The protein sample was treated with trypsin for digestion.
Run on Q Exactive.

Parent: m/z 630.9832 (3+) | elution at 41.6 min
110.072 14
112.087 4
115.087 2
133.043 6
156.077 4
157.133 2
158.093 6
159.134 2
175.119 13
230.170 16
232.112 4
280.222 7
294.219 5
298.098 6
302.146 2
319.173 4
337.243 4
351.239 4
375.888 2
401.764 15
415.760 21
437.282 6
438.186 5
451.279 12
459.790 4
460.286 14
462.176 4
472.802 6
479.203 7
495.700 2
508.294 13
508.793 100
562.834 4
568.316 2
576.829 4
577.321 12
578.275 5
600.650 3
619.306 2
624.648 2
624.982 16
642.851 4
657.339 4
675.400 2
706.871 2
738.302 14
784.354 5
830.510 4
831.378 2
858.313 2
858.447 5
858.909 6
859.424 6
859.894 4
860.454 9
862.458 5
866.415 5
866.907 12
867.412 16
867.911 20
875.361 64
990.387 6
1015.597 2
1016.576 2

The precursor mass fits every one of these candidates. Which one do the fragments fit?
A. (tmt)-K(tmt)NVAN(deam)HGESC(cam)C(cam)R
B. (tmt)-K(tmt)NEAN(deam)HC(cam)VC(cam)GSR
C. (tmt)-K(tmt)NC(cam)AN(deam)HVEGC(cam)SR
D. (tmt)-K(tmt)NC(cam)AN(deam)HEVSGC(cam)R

Result: B, (tmt)-K(tmt)NEAN(deam)HC(cam)VC(cam)GSR. b and y ions matched to peaks: 4 for A, 20 for B, 6 for C and 8 for D.

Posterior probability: 99%
Interpreted peaks:
ion	m/z
b5++	508.79
y7	875.36
b3++	415.76
intact tag	230.17
p-H2O+++	624.98
y6	738.30
imm. H	110.07
y1	175.12
b6++	577.32
b4++	451.28
y4	479.20
imm. C(cam)	133.04
y8	990.39
HC(cam) internal	298.10
b11++	858.91
y1-NH3	158.09
y7++	438.19
y5	578.28
b1++	294.22
y3	319.17
b2++	351.24
b7++	657.34
y4-NH3	462.18
b3	830.51
imm. R-NH3	112.09
b6-H2O++	568.32
b5	1016.58
y8++	495.70
y3-NH3	302.15
b8++	706.87